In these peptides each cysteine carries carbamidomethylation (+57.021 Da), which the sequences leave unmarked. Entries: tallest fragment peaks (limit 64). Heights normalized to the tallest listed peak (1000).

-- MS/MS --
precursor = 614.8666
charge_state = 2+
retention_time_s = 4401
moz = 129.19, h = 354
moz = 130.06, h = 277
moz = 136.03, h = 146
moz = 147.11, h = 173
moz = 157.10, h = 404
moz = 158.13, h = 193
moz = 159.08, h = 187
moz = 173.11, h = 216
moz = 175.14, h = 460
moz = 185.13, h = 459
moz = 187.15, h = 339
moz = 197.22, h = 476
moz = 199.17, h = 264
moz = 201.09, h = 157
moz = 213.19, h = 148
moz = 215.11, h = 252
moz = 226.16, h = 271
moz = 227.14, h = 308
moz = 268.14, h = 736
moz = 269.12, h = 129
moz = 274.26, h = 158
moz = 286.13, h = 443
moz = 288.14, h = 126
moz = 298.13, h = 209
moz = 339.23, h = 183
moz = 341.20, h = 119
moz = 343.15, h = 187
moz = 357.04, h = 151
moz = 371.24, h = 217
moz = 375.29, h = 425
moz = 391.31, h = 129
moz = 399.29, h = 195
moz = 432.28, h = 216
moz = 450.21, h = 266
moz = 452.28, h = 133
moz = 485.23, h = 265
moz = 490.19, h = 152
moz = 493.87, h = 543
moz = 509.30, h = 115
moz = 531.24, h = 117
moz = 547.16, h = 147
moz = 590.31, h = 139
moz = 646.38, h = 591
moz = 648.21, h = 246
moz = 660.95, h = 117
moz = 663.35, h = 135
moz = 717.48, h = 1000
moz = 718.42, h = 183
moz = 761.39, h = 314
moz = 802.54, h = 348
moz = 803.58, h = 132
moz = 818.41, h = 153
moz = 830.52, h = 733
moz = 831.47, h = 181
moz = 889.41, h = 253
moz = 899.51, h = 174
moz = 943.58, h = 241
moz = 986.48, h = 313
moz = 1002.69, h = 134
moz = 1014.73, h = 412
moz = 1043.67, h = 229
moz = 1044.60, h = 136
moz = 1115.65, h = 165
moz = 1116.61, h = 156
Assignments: {"175.14": "y1 +R", "288.14": "y2 +I", "375.29": "y3 +S", "490.19": "y4 +D", "646.38": "y6 +GV", "717.48": "y7 +A", "830.52": "y8 +L", "943.58": "y9 +L", "1014.73": "y10 +A", "1115.65": "y11 +T", "215.11": "b2 +IT", "286.13": "b3 +A", "399.29": "b4 +L", "157.10": "y1-H2O", "197.22": "b2-H2O", "268.14": "b3-H2O", "187.15": "a2", "371.24": "a4", "718.42": "y7 13C", "831.47": "y8 13C"}
Matches:
- ITALLAGVDSIR	0.99
Explained intensity: 46%; Bond coverage: 10 of 11; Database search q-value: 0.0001; Organism: Mycolicibacterium smegmatis

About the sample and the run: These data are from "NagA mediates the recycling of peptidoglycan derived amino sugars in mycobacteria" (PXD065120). Sampled organism(s): Mycolicibacterium smegmatis. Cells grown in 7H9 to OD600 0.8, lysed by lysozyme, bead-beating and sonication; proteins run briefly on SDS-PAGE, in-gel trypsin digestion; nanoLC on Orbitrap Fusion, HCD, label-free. Experimental condition: material: whole cells; medium: Middlebrook 7H9; time: mid-exponential phase (OD600 0.8); genotype: nagA deletion mutant. Digestion enzyme: trypsin. The measurements were made on Orbitrap Fusion. Fragment masses are of low resolution, good to about 0.5 m/z.